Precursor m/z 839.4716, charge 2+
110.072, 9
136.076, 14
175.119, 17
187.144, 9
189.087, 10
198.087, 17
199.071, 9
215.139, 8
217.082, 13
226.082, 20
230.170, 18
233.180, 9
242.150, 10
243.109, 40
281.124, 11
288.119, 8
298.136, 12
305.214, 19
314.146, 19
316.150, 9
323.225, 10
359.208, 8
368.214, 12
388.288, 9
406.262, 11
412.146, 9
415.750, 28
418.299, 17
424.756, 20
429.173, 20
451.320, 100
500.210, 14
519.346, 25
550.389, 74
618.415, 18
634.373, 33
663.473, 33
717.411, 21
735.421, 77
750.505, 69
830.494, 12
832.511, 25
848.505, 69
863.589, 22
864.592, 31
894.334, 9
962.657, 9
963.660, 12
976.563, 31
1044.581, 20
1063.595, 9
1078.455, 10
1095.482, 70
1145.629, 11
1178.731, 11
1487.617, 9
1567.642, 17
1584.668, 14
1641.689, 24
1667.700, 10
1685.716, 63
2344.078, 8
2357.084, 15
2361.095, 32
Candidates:
* NQADASEVLSLVK(+304.21) 99%
PTMs: a TMTpro tag on K13; Calculated mass: 1676.9270 Da; Explained intensity: 33%; Bond coverage: 10 of 12; Protein: E1 ubiquitin-activating enzyme (UBA1, A0A9F5IFX0); Position in protein: 351-363; Taxon: Python bivittatus; Stretches of unproven order: N1-Q2, S6-E7
Fragment matches: 451.320 (y1) | 550.389 (y2) | 750.505 (y4) | 243.109 (b2) | 663.473 (y3) | 863.589 (y5) | 226.082 (b2-NH3) | 429.173 (b4) | 314.146 (b3) | 305.214 (whole tag) | 500.210 (b5) | 1178.731 (y8) | 412.146 (b4-NH3) | 962.657 (y6) | 316.150 (internal SEV) | 288.119 (internal ASE)

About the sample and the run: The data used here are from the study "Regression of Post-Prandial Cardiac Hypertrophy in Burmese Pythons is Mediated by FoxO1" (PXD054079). The specimen is from Python bivittatus. Sample conditions: material: heart ventricle tissue; mixed: pooled feeding timepoints (TMT multiplex). Proteolytic enzyme: trypsin. The mass spectrometer used for acquisition was Q Exactive HF-X. Multiply charged fragments may be listed at their singly charged m/z, since the data were charge-deconvoluted.